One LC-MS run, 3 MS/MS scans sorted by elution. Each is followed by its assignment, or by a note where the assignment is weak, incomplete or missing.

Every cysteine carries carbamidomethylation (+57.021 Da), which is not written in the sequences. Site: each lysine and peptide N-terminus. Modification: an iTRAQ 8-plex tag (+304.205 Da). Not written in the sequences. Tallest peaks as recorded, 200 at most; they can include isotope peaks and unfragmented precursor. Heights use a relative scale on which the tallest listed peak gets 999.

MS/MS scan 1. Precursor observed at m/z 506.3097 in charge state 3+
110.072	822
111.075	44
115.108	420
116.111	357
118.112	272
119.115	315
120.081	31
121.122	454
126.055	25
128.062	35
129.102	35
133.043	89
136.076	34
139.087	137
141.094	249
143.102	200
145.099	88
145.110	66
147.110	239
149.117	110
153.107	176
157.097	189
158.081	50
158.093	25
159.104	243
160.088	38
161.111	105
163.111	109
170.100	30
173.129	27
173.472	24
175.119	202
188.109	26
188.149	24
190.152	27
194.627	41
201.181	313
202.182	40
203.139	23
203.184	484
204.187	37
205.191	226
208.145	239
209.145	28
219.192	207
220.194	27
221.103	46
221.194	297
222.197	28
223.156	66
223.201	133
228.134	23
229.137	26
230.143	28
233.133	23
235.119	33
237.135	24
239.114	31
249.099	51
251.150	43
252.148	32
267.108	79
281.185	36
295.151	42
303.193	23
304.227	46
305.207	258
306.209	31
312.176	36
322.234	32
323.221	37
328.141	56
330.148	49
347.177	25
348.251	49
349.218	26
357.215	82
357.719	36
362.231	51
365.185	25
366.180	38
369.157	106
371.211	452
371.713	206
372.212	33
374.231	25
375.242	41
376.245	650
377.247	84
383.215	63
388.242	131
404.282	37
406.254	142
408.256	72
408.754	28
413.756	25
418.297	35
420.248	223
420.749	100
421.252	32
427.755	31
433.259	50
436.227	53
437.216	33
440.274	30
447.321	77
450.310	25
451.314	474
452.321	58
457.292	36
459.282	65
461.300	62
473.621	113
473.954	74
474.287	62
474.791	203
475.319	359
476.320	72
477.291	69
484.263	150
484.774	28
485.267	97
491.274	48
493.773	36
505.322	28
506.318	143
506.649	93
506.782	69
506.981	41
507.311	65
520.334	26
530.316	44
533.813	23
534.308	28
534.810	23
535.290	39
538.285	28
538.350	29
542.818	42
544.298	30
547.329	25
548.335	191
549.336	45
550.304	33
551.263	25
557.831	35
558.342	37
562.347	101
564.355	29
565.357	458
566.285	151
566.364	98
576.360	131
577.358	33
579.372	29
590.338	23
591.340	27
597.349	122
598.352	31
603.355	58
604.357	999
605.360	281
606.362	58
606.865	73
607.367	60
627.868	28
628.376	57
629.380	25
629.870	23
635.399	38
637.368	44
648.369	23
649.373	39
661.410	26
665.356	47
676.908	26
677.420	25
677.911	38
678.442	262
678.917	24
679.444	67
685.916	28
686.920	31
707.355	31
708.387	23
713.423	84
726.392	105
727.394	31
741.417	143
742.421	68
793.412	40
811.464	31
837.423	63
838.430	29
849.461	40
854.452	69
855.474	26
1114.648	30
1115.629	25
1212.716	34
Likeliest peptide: no reliable match

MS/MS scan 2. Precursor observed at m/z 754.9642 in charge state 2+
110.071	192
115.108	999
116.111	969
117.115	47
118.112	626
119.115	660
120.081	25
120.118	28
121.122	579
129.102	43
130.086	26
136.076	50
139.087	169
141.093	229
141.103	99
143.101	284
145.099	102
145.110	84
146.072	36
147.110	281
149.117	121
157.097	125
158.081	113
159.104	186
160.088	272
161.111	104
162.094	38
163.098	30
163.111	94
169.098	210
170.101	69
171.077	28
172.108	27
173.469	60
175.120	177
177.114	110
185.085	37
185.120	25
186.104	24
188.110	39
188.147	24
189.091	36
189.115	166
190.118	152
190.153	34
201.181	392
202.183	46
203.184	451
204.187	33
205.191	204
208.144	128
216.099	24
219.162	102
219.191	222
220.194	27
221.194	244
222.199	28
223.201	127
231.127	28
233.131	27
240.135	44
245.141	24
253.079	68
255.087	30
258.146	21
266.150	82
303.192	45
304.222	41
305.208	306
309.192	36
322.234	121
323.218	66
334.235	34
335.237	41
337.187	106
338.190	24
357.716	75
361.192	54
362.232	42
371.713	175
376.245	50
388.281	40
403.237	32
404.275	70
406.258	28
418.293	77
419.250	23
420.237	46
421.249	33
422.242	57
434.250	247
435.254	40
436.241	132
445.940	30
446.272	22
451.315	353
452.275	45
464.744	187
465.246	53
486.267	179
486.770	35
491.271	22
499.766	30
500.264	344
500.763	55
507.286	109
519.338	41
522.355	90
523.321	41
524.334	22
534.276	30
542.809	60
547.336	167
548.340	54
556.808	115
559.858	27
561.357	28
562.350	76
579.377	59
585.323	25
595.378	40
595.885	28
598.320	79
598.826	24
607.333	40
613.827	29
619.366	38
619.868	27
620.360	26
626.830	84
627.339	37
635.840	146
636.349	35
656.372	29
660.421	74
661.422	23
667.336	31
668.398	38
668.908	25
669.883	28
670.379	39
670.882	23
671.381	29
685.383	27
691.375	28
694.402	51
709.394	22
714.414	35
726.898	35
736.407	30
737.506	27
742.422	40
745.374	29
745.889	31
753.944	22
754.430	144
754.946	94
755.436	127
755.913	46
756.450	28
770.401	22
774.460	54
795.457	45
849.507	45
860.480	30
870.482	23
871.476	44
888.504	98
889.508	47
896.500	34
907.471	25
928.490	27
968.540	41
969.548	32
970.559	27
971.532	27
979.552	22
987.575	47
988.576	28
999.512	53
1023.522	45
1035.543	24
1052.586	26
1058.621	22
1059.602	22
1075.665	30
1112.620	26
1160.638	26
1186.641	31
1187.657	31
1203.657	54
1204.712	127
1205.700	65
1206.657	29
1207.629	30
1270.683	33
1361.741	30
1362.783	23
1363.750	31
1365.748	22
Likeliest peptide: ELINNVAK
Reliability: 0.85
Could also be: none found
Ion assignments: 115.108 is tag reporter, 116.111 is tag reporter, 117.115 is tag reporter, 118.112 is tag reporter, 119.115 is tag reporter, 120.118 is tag reporter, 121.122 is tag reporter, 406.258 is a1, 434.250 is b1, 435.254 is b1 M+1, 451.315 is y1, 519.338 is a2, 522.355 is y2, 547.336 is b2, 548.340 is b2 M+1, 660.421 is b3, 661.422 is b3 M+1, 774.460 is b4, 849.507 is y5, 870.482 is b5-H2O, 871.476 is b5-NH3, 888.504 is b5, 889.508 is b5 M+1, 987.575 is b6, 988.576 is b6 M+1, 1058.621 is b7, 1075.665 is y7

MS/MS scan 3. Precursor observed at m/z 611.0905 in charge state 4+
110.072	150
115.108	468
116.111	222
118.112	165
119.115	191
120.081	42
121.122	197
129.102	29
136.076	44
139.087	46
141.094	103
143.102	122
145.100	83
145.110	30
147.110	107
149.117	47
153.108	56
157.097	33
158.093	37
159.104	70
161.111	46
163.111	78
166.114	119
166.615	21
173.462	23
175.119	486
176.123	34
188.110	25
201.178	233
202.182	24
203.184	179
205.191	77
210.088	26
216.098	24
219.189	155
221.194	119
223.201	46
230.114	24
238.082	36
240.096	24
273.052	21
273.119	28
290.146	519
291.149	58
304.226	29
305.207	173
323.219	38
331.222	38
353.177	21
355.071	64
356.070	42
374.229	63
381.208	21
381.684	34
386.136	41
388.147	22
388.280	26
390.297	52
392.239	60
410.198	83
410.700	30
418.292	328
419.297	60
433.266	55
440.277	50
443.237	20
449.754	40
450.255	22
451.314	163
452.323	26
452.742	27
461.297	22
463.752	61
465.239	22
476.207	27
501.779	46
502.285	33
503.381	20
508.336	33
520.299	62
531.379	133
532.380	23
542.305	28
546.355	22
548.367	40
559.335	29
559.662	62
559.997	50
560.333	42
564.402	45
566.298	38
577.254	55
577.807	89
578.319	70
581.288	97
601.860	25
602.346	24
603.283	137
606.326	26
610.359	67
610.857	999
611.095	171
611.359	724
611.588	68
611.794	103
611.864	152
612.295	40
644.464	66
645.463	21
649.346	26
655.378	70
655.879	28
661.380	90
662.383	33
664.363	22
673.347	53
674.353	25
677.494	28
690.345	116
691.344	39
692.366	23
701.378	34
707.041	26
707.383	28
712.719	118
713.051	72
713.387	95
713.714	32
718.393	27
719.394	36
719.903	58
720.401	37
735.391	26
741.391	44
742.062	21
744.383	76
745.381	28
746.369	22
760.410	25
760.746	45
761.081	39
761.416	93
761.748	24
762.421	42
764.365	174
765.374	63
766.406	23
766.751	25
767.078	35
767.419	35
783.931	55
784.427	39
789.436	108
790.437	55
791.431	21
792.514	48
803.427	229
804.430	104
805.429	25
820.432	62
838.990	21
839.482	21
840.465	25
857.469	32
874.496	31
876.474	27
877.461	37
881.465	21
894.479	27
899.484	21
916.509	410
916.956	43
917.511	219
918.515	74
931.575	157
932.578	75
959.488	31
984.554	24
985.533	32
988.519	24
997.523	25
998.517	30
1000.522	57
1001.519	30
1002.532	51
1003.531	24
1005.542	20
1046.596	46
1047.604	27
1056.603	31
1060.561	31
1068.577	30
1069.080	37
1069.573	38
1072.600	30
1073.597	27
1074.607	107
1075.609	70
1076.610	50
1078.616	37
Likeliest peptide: SQEDLKEQLAMVERR isolated at M+1
Reliability: 0.99
Could also be: none found
Ion assignments: 115.108 is tag reporter, 116.111 is tag reporter, 118.112 is tag reporter, 119.115 is tag reporter, 121.122 is tag reporter, 158.093 is y1-NH3, 166.114 is y2^2, 166.615 is y2^2 M+1, 175.119 is y1, 176.123 is y1 M+1, 331.222 is y2, 381.208 is y6^2, 392.239 is b1, 443.237 is y3-NH3, 501.779 is y8^2, 502.285 is y8^2 M+1, 520.299 is b2, 542.305 is y4-NH3, 559.335 is y4, 559.662 is y11^3, 559.997 is y11^3 M+1, 560.333 is y11^3 M+2, 566.298 is y9^2, 606.326 is p-H2O^4, 649.346 is b3, 655.378 is b6^2, 655.879 is b6^2 M+1, 673.347 is y5-NH3, 674.353 is y5-NH3 M+1, 719.903 is b7^2, 720.401 is b7^2 M+1, 744.383 is y6-NH3, 745.381 is y6-NH3 M+1, 746.369 is b4-H2O, 761.416 is y6, 762.421 is y6 M+1, 764.365 is b4, 765.374 is b4 M+1, 783.931 is b8^2, 784.427 is b8^2 M+1, 838.990 is y11^2, 840.465 is b9^2, 857.469 is y7-NH3, 874.496 is y7, 877.461 is b5, 984.554 is y8-H2O, 985.533 is y8-NH3, 1002.532 is y8, 1003.531 is y8 M+1

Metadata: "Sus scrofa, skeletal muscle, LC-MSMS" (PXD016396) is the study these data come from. Sampled organism(s): Sus scrofa domesticus. Peptides were produced with trypsin as the protease. The measurements used Orbitrap Fusion as the mass spectrometer and HCD for fragmentation.